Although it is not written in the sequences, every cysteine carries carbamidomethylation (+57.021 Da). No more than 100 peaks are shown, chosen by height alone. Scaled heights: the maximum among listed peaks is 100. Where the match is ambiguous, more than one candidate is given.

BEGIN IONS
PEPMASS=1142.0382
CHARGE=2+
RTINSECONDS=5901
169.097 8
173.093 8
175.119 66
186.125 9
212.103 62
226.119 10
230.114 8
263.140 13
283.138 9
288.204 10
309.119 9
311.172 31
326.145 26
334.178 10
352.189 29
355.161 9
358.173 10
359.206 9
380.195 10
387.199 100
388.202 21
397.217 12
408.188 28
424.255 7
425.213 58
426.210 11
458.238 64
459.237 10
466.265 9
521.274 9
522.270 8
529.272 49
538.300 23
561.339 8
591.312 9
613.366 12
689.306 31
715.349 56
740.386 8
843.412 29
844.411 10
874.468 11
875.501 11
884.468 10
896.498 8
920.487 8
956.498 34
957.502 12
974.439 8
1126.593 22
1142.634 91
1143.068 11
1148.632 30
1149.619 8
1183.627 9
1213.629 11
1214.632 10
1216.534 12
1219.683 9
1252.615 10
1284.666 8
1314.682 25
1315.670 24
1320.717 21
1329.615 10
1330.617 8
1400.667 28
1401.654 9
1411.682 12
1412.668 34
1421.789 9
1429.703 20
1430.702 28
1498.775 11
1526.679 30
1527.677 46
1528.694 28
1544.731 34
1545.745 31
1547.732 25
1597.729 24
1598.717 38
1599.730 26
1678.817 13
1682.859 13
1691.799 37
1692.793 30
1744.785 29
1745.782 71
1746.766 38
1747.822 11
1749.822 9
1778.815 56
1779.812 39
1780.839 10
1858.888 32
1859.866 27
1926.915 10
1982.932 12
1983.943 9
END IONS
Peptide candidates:
1. ATQGFSFDDTSGLLQWAAPDR: firm
Modified residues: none; Calculated mass: 2282.0604 Da; Error: +0.6 ppm; Explained intensity: 40%; Taxon: Myxococcus xanthus; Measured neutral mass: 2282.062 Da
Peak identities:
- 175.119: y1
- 387.199: y3
- 458.238: y4
- 529.272: y5
- 715.349: y6
- 843.412: y7
- 956.498: y8
- 1126.593: y10
- 1213.629: y11
- 1314.682: y12
- 1429.703: y13
- 1544.731: y14
- 1691.799: y15
- 1778.815: y16
- 1982.932: y18
- 173.093: b2
- 358.173: b4
- 1411.682: y13-H2O
- 1412.668: y13-NH3
- 283.138: b3-H2O
- 355.161: internal AAPD
- 388.202: y3 isotope
- 459.237: y4 isotope
- 844.411: y7 isotope
- 957.502: y8 isotope
- 1214.632: y11 isotope
- 1430.702: y13 isotope
- 1545.745: y14 isotope
- 1692.793: y15 isotope
- 1779.812: y16 isotope
- 1983.943: y18 isotope

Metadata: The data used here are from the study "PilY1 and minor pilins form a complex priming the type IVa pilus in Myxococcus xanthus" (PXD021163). Source species: Myxococcus xanthus DK 1622. Sample details: strain: DK1622 derivative. The peptides result from digestion with trypsin. The peptides were measured on Q Exactive.